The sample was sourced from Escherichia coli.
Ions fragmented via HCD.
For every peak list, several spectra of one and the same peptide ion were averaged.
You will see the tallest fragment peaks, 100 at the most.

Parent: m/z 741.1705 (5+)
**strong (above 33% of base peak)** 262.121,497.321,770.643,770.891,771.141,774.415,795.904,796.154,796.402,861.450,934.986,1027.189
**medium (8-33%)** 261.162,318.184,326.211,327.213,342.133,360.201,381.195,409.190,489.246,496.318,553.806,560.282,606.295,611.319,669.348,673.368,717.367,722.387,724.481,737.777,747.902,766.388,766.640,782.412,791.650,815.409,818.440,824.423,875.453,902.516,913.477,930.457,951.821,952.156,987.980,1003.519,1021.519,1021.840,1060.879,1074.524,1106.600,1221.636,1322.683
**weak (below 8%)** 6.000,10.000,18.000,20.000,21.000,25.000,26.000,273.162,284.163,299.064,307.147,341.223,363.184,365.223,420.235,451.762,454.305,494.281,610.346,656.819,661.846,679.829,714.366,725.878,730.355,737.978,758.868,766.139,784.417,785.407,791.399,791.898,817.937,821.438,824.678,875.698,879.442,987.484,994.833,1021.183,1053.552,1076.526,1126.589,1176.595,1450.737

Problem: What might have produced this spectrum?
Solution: GFGFITPEDGSKDVFVHFSAIQTN[Deamidated]GFKTLAEGQR (0.99)

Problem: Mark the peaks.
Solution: 1027.189 y28+++, 262.121 b3, 774.415 y7, 861.450 y16++, 934.986 y17++, 381.195 a4, 553.806 y10++, 1106.600 y10, 669.348 y18+++, 318.184 internal-GFI, 1221.636 y11, 560.282 y5, 1003.519 y18++, 673.368 y6, 952.156 y26+++ isotope, 1322.683 y12, 360.201 y3, 409.190 b4, 913.477 y25+++, 1060.879 y29+++, 902.516 y8, 818.440 y15++ isotope, 611.319 y11++, 737.777 p-NH3^5, 782.412 y14++, 342.133 internal-PED, 951.821 y26+++, 717.367 y13-NH3++, 489.246 y4, 737.978 p-NH3^5 isotope, 817.937 y15++, 725.878 y13++, 661.846 y12++, 784.417 y21+++, 1176.595 b33+++, 273.162 internal-GSK, 451.762 y8++, 994.833 y27+++

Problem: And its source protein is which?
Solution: Cold shock-like protein CspE (cspE, P0A972), residues 16 to 49.